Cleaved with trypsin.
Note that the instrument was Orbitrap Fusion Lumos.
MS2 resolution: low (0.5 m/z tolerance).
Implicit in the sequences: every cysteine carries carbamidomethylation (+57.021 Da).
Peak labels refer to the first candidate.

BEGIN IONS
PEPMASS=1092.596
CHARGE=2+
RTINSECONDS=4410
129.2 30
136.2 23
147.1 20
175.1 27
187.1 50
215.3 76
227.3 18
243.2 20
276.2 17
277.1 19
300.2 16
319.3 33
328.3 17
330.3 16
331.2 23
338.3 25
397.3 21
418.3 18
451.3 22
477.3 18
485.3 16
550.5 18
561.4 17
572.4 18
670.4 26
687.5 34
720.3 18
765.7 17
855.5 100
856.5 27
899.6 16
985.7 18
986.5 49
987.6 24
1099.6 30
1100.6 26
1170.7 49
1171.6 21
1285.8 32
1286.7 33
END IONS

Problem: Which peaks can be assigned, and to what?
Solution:
- 175.1: y1
- 338.3: y2
- 451.3: y3
- 687.5: y5
- 855.5: y7
- 986.5: y8
- 1099.6: y9
- 1170.7: y10
- 1285.8: y11
- 985.7: y17++
- 215.3: b2
- 328.3: b3
- 899.6: b8
- 670.4: y5-NH3
- 397.3: b4-H2O
- 187.1: a2
- 300.2: a3
- 550.5: y4 or y9++
- 136.2: imm Y
- 856.5: y7 M+1
- 987.6: y8 M+1
- 1100.6: y9 M+1
- 1171.6: y10 M+1
- 1286.7: y11 M+1

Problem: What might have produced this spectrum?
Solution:
1. TLISENKLDAIMPAHVIYR, confident

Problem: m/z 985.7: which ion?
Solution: Peak m/z 985.7 -> y17++: the last 17 residues (ISENKLDAIMPAHVIYR), charge 2+.

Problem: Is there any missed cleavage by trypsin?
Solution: Cleavage did not occur after K7; the total is 1.

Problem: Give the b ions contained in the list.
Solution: b2, b3 and b8.

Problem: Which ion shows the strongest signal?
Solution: What appears at m/z 855.5 is y7, namely the last 7 residues (PAHVIYR), charge 1+.